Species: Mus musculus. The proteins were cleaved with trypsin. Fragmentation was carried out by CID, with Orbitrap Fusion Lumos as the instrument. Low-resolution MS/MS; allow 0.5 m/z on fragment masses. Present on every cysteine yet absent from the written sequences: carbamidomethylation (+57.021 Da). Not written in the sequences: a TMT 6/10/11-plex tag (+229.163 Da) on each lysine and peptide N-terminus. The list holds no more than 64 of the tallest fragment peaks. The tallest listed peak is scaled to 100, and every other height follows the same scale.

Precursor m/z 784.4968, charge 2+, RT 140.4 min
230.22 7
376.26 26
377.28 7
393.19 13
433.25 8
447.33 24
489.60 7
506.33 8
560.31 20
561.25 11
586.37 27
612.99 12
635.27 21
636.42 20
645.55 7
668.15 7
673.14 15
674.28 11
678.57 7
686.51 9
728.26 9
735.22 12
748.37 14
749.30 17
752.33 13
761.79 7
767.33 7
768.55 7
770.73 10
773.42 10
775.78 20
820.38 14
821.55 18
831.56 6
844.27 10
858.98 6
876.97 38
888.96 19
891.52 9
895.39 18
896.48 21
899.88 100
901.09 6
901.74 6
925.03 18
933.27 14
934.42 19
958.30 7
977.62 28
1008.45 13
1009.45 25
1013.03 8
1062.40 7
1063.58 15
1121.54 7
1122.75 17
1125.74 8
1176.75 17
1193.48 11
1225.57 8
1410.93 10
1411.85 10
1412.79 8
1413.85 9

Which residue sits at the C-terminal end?
K (lysine).

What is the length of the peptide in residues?
Length: 9 residues.

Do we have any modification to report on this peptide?
Modifications to report: none.

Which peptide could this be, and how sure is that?
YLELFLLAK (prob. 99%)

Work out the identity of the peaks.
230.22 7 n/a
376.26 26 y_1
377.28 7 y_1 isotope
393.19 13 b_1
433.25 8 n/a
447.33 24 y_2
489.60 7 n/a
506.33 8 b_2
560.31 20 y_3
561.25 11 n/a
586.37 27 n/a
612.99 12 n/a
635.27 21 b_3
636.42 20 n/a
645.55 7 n/a
668.15 7 n/a
673.14 15 n/a
674.28 11 n/a
678.57 7 n/a
686.51 9 n/a
728.26 9 n/a
735.22 12 n/a
748.37 14 b_4
749.30 17 n/a
752.33 13 n/a
761.79 7 n/a
767.33 7 n/a
768.55 7 n/a
770.73 10 n/a
773.42 10 n/a
775.78 20 n/a
820.38 14 y_5
821.55 18 n/a
831.56 6 n/a
844.27 10 n/a
858.98 6 n/a
876.97 38 n/a
888.96 19 n/a
891.52 9 n/a
895.39 18 b_5
896.48 21 n/a
899.88 100 n/a
901.09 6 n/a
901.74 6 n/a
925.03 18 n/a
933.27 14 n/a
934.42 19 n/a
958.30 7 n/a
977.62 28 n/a
1008.45 13 b_6
1009.45 25 n/a
1013.03 8 n/a
1062.40 7 y_7
1063.58 15 n/a
1121.54 7 b_7
1122.75 17 n/a
1125.74 8 n/a
1176.75 17 n/a
1193.48 11 n/a
1225.57 8 n/a
1410.93 10 n/a
1411.85 10 n/a
1412.79 8 n/a
1413.85 9 n/a

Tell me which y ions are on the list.
y1, y2, y3, y5 and y7.

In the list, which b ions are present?
b1, b2, b3, b4, b5, b6 and b7.